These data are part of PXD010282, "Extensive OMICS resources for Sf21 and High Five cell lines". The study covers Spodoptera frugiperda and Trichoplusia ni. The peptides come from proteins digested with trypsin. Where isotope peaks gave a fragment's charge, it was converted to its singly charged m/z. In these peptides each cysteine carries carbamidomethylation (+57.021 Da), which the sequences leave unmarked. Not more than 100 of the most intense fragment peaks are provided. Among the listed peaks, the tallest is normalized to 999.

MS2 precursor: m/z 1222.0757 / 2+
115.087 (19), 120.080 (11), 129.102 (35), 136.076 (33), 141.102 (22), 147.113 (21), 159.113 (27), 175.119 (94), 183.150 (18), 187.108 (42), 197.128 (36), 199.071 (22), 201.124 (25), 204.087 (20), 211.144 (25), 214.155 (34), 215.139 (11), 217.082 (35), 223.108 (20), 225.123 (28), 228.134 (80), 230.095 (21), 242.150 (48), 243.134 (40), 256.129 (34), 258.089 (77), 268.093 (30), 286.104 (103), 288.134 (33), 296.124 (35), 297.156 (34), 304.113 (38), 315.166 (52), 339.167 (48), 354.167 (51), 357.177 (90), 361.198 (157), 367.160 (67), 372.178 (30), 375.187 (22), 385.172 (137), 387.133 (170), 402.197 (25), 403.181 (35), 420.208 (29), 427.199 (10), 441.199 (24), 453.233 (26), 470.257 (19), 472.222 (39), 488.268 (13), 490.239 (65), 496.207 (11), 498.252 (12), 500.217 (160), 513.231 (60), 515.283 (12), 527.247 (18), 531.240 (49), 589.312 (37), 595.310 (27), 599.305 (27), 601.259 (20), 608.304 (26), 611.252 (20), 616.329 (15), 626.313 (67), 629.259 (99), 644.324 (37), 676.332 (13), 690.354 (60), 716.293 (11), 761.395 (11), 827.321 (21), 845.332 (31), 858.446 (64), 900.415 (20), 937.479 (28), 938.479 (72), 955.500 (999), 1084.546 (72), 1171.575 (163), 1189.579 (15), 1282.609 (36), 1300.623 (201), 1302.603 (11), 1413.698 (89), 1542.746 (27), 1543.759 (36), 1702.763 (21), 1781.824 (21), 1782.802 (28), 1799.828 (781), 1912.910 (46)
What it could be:
- ESSVQLPCEIESEPPATVEWR [almost certain]
Modified residues: only the fixed ones; Chemical formula: C105H163N27O38S; Calculated mass: 2442.1373 Da; Share of listed intensity explained: 84%; Bond coverage: 19 of 20; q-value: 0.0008; Precursor neutral mass: 2442.137 Da; Order taken from the database: E1-S2
Annotation: 159.113 is int. SV-28 | 175.119 is y1 | 183.150 is int. LP-28 | 187.108 is int. SV | 199.071 is b2-18 | 201.124 is int. TV | 211.144 is int. LP | 214.155 is int. QL-28 | 215.139 is int. EI-28 | 217.082 is b2 | 225.123 is int. EI-18 | 228.134 is int. VQ | 230.095 is int. PC-28 | 242.150 is int. QL | 243.134 is int. EI | 258.089 is int. PC | 286.104 is b3-18 | 297.156 is int. SVQ-18 | 304.113 is b3 | 315.166 is int. SVQ | 354.167 is int. EIE-18 | 361.198 is y2 | 372.178 is int. EIE | 375.187 is a4 | 385.172 is b4-18 | 387.133 is int. PCE | 402.197 is int. SSVQ | 403.181 is b4 | 490.239 is y3 | 498.252 is int. PATVE | 500.217 is int. LPCE | 513.231 is b5-18 | 531.240 is b5 | 589.312 is y4 | 595.310 is int. PPATVE | 616.329 is a6 | 626.313 is b6-18 | 629.259 is int. PCEIE | 644.324 is b6 | 690.354 is y5 | 716.293 is int. PCEIES | 761.395 is y6 | 858.446 is y7 | 900.415 is y15^2 | 937.479 is y8-18 | 938.479 is y8-17 | 955.500 is y8 | 1084.546 is y9 | 1171.575 is y10 | 1282.609 is y11-18 | 1300.623 is y11 | 1413.698 is y12 | 1542.746 is y13 | 1543.759 is y13 iso1 | 1702.763 is y14 | 1781.824 is y15-18 | 1782.802 is y15-17 | 1799.828 is y15 | 1912.910 is y16